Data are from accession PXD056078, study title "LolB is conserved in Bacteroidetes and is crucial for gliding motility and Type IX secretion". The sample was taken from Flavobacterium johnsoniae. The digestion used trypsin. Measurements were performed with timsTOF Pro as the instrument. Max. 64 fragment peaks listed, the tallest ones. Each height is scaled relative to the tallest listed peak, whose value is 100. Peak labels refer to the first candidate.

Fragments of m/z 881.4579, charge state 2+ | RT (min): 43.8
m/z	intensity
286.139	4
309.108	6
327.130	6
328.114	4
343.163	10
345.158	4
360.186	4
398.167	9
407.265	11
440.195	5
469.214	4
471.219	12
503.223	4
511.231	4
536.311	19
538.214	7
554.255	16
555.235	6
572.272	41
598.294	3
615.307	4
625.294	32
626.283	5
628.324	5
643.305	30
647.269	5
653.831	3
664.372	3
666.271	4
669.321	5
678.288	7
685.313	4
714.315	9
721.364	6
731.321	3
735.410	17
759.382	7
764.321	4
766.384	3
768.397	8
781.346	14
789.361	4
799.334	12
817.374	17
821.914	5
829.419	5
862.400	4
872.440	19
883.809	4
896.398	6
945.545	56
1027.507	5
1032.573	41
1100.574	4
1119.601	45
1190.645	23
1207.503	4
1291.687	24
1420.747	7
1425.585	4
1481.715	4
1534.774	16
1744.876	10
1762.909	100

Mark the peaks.
407.265 y3+ | 536.311 y4+ | 664.372 y5+ | 735.410 y6+ | 945.545 y8+ | 1032.573 y9+ | 1119.601 y10+ | 1190.645 y11+ | 1291.687 y12+ | 1534.774 y14+ | 343.163 b3+ | 471.219 b4+ | 572.272 b5+ | 643.305 b6+ | 817.374 b8+ | 1027.507 b10+ | 759.382 y14-NH3++ | 554.255 b5-H2O+ | 555.235 b5-NH3+ | 625.294 b6-H2O+ | 626.283 b6-NH3+ | 896.398 b9-H2O+ | 615.307 a6+ | 872.440 precursor-H2O++

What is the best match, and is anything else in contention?
NIDQTASSPLAQELFK, probability 99%

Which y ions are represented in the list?
y3, y4, y5, y6, y8, y9, y10, y11, y12 and y14.

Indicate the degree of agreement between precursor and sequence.
Calculated m/z: 881.4545; error: +3.8 ppm.